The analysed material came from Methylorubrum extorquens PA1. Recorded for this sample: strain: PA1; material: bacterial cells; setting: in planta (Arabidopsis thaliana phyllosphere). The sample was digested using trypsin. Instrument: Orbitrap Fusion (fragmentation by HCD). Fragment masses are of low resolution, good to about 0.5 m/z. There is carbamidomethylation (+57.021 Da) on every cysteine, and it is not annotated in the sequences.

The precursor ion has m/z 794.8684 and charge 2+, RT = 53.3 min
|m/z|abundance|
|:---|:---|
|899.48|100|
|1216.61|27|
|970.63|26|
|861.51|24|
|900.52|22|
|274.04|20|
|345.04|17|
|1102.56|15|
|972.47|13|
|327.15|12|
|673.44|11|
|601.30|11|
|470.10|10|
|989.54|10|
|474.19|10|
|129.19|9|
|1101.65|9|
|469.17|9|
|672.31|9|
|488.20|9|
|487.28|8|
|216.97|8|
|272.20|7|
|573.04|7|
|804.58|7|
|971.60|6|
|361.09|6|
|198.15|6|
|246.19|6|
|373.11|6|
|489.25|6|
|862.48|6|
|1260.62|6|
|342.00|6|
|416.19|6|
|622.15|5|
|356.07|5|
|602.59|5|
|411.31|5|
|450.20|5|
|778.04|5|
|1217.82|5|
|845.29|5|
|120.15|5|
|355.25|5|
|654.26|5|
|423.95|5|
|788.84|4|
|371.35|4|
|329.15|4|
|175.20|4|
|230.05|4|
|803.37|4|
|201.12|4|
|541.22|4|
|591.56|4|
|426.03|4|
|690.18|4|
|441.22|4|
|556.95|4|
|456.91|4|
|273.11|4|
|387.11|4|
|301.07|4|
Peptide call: TDGVDMAPEAIQDAR
Conf.: 99%
PTMs: none
Precursor error: +1.5 ppm
Explained intensity: 52%
Precursor neutral mass: 1587.722 Da
Peak assignments: y1 at 175.20; b2 at 216.97; b3 at 274.04; a4 at 345.04; b4-H2O at 355.25; y3 at 361.09; b4 at 373.11; b5-H2O at 470.10; b5 at 488.20; b6-H2O at 601.30; b7-H2O at 672.31; y6 at 673.44; b7 at 690.18; y8 at 899.48; y8 13C at 900.52; y9 at 970.63; y9 13C at 971.60; y10 at 1101.65; y11 at 1216.61